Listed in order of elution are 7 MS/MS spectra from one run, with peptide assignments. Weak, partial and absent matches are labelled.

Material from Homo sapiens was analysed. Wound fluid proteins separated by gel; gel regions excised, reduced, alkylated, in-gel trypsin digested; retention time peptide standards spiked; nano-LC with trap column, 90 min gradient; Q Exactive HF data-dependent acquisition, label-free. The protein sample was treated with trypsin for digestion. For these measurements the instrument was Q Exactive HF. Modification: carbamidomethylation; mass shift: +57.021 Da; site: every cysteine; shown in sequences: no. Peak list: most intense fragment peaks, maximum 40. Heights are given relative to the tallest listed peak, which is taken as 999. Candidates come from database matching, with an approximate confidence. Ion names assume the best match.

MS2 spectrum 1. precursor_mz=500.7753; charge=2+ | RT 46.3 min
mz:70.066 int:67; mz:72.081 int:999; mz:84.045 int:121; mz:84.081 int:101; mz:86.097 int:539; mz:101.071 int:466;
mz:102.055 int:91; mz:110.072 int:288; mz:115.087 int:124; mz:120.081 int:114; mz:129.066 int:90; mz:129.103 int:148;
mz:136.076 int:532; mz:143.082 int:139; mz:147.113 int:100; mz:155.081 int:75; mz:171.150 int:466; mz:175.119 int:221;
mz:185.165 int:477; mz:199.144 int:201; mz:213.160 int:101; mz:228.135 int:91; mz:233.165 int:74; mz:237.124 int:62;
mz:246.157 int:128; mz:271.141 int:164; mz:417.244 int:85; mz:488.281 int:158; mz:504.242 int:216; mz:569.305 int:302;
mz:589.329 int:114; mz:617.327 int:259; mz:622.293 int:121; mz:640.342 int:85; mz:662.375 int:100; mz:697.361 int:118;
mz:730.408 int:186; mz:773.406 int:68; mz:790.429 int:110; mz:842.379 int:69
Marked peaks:
y(1): 175.12
y(4): 488.28
y(5): 617.33
b(3): 228.14
imm V: 72.08
imm E-18: 84.05
imm L/I: 86.10
imm E: 102.06
Match: GLGVGELAER
Conf.: 0.70

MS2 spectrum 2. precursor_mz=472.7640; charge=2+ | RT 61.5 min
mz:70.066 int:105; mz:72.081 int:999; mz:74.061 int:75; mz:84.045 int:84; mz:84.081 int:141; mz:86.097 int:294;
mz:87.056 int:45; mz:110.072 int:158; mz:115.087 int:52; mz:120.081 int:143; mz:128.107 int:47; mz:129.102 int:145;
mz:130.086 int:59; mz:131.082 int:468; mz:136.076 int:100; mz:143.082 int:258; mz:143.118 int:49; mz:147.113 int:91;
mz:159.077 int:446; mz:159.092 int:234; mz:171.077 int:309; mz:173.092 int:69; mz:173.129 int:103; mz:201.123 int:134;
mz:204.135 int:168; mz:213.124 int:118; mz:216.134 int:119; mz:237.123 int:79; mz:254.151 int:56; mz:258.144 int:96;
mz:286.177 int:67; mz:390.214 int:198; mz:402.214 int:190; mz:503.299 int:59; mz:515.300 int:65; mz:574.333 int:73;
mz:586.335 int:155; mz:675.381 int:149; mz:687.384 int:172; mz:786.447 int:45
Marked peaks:
y(1): 147.11
y(2): 204.14
y(5): 503.30
y(6): 574.33
y(1)-18: 129.10
y(1)-17: 130.09
imm P: 70.07
imm V: 72.08
imm K-17: 84.08
imm N: 87.06
Match: SVSPANGKGK
Conf.: 0.25
Also possible: [+42.0106]-QVTSALAGR - 0.25
Another sequence also explains some of the peaks.

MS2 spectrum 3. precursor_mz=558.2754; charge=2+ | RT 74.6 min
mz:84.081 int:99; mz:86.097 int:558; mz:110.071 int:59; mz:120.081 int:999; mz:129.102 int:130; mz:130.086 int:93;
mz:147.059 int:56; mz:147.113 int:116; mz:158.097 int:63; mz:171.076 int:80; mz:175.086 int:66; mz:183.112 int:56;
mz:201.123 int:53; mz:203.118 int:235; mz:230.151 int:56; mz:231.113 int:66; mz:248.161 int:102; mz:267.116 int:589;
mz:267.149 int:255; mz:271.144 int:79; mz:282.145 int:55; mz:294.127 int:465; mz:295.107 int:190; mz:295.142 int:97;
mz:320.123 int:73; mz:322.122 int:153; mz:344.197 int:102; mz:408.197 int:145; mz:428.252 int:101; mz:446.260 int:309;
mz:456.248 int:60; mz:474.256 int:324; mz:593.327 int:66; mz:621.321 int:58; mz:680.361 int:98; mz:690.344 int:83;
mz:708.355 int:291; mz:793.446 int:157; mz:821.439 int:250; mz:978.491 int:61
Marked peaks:
y(1): 147.11
y(2): 248.16
y(4): 446.26
y(5): 593.33
y(6): 708.36
y(7): 821.44
b(2): 295.11
b(3): 408.20
y(1)-18: 129.10
y(1)-17: 130.09
y(2)-18: 230.15
y(4)-18: 428.25
y(6)-18: 690.34
b(2)-64: 231.11
b(3)-64: 344.20
a(2): 267.12
imm K-17: 84.08
imm L/I: 86.10
imm F: 120.08
Match: M[+15.9949]FLS[+27.9949]FPTTK
Conf.: 0.65
Also possible: M[+15.9949]FLSFPT[+27.9949]TK - 0.20
Localization is not certain.

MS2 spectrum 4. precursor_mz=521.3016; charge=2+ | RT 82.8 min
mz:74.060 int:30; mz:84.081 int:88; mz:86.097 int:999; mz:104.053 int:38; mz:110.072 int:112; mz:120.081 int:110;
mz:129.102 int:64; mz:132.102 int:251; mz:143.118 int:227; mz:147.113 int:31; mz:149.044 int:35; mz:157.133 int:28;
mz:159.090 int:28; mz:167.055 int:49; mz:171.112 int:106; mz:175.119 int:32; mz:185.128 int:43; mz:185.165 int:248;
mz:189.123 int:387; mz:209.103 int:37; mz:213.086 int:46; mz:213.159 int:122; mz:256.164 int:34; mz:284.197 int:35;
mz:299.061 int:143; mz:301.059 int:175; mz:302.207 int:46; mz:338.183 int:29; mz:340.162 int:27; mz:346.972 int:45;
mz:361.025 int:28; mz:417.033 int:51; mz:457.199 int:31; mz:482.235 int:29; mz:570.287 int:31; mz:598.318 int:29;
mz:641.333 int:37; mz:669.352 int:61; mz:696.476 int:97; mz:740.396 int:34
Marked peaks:
y(1): 132.10
y(2): 189.12
y(3): 302.21
b(2): 213.16
b(3): 284.20
b(6): 598.32
b(7): 669.35
b(8): 740.40
y(2)-18: 171.11
a(2): 185.17
int AL-28: 157.13
int AL: 185.13
int AAL: 256.16
imm L/I: 86.10
Match: LVAAS[+27.9949]QAALGL
Conf.: 0.85

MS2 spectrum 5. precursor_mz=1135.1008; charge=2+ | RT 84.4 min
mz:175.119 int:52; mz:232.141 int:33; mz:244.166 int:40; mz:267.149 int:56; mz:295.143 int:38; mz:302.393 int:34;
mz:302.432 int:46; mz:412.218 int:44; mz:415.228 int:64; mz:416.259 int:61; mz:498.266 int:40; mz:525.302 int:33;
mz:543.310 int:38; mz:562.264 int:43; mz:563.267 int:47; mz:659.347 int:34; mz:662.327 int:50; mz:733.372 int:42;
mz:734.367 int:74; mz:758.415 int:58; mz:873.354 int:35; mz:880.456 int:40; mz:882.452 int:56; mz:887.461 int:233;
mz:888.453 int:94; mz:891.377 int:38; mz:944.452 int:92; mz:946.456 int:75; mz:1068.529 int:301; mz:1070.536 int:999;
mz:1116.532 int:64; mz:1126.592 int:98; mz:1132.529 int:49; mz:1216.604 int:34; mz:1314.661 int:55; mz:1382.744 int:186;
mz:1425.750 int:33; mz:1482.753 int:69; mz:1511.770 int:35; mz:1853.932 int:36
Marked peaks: -
Match: unassigned

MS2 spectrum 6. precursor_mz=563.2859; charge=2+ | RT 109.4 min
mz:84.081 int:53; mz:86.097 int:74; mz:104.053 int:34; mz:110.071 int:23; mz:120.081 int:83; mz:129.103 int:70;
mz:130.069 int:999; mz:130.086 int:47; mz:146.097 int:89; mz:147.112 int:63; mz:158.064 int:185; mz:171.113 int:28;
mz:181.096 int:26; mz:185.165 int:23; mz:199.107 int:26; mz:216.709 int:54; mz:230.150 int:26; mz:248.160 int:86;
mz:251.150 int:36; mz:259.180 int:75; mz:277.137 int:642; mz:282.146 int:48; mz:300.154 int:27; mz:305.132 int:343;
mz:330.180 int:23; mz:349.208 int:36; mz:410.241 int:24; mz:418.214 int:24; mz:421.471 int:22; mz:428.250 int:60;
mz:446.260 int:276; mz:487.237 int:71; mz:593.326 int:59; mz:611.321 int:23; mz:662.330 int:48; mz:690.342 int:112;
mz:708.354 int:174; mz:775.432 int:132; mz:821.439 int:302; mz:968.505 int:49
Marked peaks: -
Match: not identified

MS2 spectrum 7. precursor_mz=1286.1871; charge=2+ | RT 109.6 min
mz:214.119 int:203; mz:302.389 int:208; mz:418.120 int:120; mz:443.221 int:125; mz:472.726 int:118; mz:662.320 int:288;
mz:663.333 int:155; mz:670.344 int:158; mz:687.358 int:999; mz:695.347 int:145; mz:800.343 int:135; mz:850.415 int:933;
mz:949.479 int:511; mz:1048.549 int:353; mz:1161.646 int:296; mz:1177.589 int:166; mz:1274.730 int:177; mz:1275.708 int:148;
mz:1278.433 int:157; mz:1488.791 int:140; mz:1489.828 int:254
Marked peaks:
y(5): 687.36
y(6): 850.42
y(7): 949.48
y(8): 1048.55
y(9): 1161.65
y(10): 1274.73
b(2): 214.12
y(5)-17: 670.34
b(7)-18: 695.35
Match: VNVDEVGGEALGRLLVVYPWTQR as its M+1 isotope
Conf.: 0.85